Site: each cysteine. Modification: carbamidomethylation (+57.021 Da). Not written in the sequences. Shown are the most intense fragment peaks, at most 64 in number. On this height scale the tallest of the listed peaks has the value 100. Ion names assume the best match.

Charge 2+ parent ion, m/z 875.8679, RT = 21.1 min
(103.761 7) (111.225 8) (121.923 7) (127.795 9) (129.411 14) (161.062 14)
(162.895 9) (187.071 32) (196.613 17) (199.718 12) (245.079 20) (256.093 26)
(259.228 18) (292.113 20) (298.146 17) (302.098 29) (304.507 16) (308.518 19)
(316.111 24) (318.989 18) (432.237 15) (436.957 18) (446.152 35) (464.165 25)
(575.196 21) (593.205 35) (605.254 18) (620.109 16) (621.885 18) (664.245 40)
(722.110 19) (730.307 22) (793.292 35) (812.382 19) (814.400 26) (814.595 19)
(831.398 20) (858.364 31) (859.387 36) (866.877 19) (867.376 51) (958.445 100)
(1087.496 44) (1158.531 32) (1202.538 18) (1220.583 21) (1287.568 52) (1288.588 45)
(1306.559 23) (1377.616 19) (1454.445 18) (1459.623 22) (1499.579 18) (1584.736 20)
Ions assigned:
- y3, 292.113
- y5, 464.165
- y6, 593.205
- y7, 664.245
- y8, 793.292
- y13, 1306.559
- b2, 187.071
- b3, 316.111
- b8, 859.387
- b9, 958.445
- b10, 1087.496
- b11, 1158.531
- b12, 1287.568
- b14, 1459.623
- b14++, 730.307
- y5-H2O, 446.152
- y6-H2O, 575.196
- y12-NH3, 1202.538
- y13-H2O, 1288.588
- p-H2O++, 866.877
- DE internal, 245.079
- EGD internal, 302.098
Suggested sequence: GEEESQKAVEAEGDEGS
Probability: 99%
Other candidates: -
PTMs: none | Theoretical neutral mass: 1749.7177 Da | Backbone bonds with an ion: 9 of 16 | Order not fixed by the main ion series: G1-E2, S5-A8, G13-D14, E15-S17

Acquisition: The method of fragmentation was HCD. The sample consists of synthetic peptides.